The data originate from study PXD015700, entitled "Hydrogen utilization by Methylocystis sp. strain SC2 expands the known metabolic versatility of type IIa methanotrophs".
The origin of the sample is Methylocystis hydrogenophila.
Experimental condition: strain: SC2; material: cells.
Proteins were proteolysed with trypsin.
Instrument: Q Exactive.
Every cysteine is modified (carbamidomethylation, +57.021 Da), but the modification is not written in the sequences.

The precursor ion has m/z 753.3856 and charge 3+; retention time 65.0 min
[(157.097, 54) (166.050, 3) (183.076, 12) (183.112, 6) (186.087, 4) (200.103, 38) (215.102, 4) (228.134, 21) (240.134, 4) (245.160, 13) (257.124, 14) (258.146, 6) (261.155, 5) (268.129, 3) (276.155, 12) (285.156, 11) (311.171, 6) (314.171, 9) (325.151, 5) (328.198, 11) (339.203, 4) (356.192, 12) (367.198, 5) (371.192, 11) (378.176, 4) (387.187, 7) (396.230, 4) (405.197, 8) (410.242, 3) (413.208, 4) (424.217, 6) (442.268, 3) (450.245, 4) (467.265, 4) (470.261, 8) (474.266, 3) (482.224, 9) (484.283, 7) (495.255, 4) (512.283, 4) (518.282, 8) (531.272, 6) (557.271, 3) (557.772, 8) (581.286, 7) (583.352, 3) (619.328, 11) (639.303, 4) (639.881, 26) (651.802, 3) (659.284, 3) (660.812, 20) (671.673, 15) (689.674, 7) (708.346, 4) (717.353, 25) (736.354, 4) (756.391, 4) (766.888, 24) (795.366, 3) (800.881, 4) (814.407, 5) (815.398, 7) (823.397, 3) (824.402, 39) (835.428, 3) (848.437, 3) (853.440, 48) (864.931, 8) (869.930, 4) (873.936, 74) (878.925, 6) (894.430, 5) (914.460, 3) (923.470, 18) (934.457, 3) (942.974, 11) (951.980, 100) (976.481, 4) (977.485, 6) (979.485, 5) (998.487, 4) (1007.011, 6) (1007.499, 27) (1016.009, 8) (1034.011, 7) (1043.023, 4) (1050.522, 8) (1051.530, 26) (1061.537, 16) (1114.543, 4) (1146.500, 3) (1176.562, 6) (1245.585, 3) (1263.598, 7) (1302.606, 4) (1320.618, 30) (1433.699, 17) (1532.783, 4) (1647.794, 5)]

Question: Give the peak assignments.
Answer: [(157.097, "b2"), (186.087, "int QG"), (200.103, "int AQ"), (215.102, "int VD"), (228.134, "b3"), (257.124, "int AQG"), (258.146, "y2-H2O"), (276.155, "y2"), (285.156, "int QGV"), (314.171, "int VVD"), (328.198, "a4"), (356.192, "b4"), (371.192, "int GVVD"), (387.187, "y3-H2O"), (405.197, "y3"), (495.255, "b6-NH3"), (512.283, "b6"), (518.282, "y4"), (531.272, "y9++"), (619.328, "y5"), (651.802, "y12-H2O++"), (660.812, "y12++"), (708.346, "y13-H2O++"), (717.353, "y13++"), (756.391, "y6"), (766.888, "y14++"), (815.398, "y15-H2O++"), (824.402, "y15++"), (835.428, "y7-H2O"), (853.440, "y7"), (864.931, "y16-H2O++"), (873.936, "y16++"), (914.460, "y17-H2O++"), (923.470, "y17++"), (942.974, "y18-H2O++"), (951.980, "y18++"), (1007.011, "y19-H2O++"), (1007.499, "y19-NH3++"), (1016.009, "y19++"), (1043.023, "y20-NH3++"), (1051.530, "y20++"), (1061.537, "y9"), (1176.562, "y10"), (1245.585, "y11-H2O"), (1263.598, "y11"), (1302.606, "y12-H2O"), (1320.618, "y12"), (1433.699, "y13"), (1647.794, "y15")]

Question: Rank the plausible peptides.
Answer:
1) GVAQGVVDVLGSDHAPHTLEEK, 99%

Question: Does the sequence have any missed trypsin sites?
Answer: It has none.